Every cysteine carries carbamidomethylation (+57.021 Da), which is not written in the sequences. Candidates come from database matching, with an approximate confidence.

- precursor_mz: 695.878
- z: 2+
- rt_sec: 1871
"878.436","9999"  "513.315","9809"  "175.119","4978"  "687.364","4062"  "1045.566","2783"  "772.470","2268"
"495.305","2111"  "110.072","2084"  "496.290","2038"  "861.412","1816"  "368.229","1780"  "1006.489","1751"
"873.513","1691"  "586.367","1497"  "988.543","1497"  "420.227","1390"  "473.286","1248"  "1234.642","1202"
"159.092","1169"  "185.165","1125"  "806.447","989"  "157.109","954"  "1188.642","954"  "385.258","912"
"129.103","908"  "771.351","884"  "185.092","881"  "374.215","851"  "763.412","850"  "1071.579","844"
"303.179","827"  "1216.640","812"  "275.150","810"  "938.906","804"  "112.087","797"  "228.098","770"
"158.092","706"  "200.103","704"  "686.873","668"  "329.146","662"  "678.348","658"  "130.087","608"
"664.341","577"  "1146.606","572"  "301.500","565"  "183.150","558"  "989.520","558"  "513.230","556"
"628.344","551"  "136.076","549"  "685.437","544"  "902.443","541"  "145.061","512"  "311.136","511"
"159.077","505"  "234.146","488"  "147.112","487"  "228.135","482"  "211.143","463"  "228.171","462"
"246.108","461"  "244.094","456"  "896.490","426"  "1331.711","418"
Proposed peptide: RYSSGLVDQPLR [0.99]
Elemental formula: C60H99N19O19; Cleavages seen: 7 of 11; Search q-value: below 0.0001; Precursor neutral mass: 1389.741 Da; Order taken from the database: S3-L6, P10-L11
Fragment matches: imm(R-NH3) at 112.09; imm(Y) at 136.08; int. SG at 145.06; y1-H2O at 157.11; y1-NH3 at 158.09; y1 at 175.12; int. PL-CO at 183.15; int. PL at 211.14; int. DQ at 244.09; y3-NH3 at 368.23; y3 at 385.26; y4-H2O at 495.31; y4-NH3 at 496.29; y4 at 513.32; y5 at 628.34; b6 at 664.34; parent-H2O++ at 686.87; parent-NH3++ at 687.36; b7 at 763.41; b8-NH3 at 861.41; b8 at 878.44; b9 at 1006.49; y10 at 1071.58; a11 at 1188.64; b11 at 1216.64; y11 at 1234.64

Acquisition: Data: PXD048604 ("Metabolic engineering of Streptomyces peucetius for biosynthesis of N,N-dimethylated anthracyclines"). The sample derives from Streptomyces peucetius subsp. caesius. Proteolytic enzyme: trypsin. Recorded with HCD fragmentation (instrument: Q Exactive HF).